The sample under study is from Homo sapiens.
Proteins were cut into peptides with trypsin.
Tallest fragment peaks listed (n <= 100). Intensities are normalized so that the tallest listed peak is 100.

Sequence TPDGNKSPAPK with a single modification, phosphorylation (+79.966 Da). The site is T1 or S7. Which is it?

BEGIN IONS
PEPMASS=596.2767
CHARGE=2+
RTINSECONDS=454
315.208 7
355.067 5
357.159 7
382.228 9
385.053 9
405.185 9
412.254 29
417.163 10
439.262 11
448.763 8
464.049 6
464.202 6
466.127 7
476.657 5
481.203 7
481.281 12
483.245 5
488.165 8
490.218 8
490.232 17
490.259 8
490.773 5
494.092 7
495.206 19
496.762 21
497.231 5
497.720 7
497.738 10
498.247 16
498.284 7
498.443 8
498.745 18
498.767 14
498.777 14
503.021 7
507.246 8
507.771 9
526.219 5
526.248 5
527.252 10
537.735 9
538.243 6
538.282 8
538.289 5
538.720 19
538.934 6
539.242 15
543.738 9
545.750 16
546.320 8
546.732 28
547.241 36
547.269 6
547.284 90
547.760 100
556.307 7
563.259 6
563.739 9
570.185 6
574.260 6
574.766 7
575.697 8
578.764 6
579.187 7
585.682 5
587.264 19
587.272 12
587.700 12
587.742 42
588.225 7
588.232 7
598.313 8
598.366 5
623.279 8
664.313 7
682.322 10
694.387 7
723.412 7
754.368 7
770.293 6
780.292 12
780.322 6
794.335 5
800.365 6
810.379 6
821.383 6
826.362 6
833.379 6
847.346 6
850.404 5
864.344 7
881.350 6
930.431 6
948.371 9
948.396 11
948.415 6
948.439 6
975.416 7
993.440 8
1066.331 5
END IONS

Ion evidence (y10(2+) at 545.750, y7 at 821.383 and y9 at 993.440) fits S7, not T1. The site of modification is S7; the peptide is TPDGNKS(ph)PAPK.

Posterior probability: 0.99
Assignments: 315.208 [y3]; 412.254 [y4]; 821.383 [y7]; 993.440 [y9]; 497.231 [y9(2+)]; 545.750 [y10(2+)]; 780.292 [b7]; 948.371 [b9]; 481.281 [y5-H3PO4]; 723.412 [y7-H3PO4]; 975.416 [y9-H2O]; 496.762 [y10-H3PO4(2+)]; 682.322 [b7-H3PO4]; 850.404 [b9-H3PO4]; 547.284 [p-H3PO4(2+)]; 587.272 [p-H2O(2+)]